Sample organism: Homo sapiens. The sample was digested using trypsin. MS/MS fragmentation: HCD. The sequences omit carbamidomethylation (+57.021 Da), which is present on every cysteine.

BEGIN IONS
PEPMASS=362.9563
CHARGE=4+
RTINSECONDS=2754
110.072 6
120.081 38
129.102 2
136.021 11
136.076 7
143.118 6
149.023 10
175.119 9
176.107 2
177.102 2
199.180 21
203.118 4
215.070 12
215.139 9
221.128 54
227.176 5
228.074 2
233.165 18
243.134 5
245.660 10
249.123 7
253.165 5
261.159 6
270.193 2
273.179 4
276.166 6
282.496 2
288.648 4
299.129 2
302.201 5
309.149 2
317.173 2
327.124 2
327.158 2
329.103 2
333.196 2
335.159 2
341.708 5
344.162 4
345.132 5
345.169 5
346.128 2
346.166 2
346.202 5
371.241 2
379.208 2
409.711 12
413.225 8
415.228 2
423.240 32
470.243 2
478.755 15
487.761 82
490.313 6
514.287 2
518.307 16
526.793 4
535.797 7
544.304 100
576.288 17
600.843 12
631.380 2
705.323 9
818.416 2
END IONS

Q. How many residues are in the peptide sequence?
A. The peptide is 11 residues long.

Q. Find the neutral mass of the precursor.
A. 1447.796 Da, calculated as (m/z − 1.00728) × 4.

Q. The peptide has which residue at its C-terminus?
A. R, arginine.

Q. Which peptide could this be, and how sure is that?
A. TFLLEYHTRIR (confident)

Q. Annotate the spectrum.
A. immonium H = 110.072, immonium F = 120.081, immonium Y = 136.076, y1 = 175.119, LL-CO internal = 199.180, LE-CO internal = 215.139, a2 = 221.128, LL internal = 227.176, FL-CO internal = 233.165, LE internal = 243.134, b2 = 249.123, FL internal = 261.159, y2-H2O = 270.193, y4^2+ = 273.179, y6^3+ = 282.496, y5-NH3^2+ = 333.196, y5^2+ = 341.708, TRI internal = 371.241, y6^2+ = 423.240, y7-H2O^2+ = 478.755, y7^2+ = 487.761, y8^2+ = 544.304, y9^2+ = 600.843

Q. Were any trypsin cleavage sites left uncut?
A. 1 in total, after R9.